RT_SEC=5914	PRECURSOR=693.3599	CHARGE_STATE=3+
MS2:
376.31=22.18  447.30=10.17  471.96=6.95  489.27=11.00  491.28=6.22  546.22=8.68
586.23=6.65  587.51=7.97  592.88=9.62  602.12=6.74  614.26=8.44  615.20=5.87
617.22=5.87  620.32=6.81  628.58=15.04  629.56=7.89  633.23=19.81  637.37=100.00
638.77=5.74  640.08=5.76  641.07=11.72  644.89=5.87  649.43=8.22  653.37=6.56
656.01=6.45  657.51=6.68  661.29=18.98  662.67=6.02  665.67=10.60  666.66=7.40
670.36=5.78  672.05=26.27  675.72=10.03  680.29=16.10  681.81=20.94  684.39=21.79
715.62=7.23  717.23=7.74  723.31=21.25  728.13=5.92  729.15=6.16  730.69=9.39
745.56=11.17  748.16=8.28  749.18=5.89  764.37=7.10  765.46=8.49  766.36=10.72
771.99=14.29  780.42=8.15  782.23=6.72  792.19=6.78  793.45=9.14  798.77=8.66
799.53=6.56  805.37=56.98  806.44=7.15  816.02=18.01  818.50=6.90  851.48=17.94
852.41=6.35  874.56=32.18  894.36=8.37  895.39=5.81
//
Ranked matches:
  (+229.16)-TIITM(+15.99)PPGQNFPM(+15.99)DVR	0.90
Precursor mass error: +1.9 ppm
Source protein: Translocon-associated protein subunit beta (PAPYR_460, A0ABQ8UXJ0)
Order not fixed by the main ion series: I2-M5, P6-Q9, M13-R16
Peak annotations:
y11++ 637.37
b5 805.37
y15++ 874.56
b11++ 723.31
y5 633.23
b12++ 771.99
b10-H2O++ 641.07
b9++ 592.88
y7 894.36
y6 780.42
b5 M+1 806.44
y7 M+1 895.39

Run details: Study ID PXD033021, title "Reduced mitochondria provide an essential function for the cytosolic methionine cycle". Sample source (organism): Paratrimastix pyriformis. Sample details: material: cells; tmt channels: differential centrifugation subcellular fractions (LOPIT). Peptides were produced with trypsin as the protease. Data were collected with CID fragmentation on Orbitrap Fusion. Expect fragment mass errors of up to 0.5 m/z.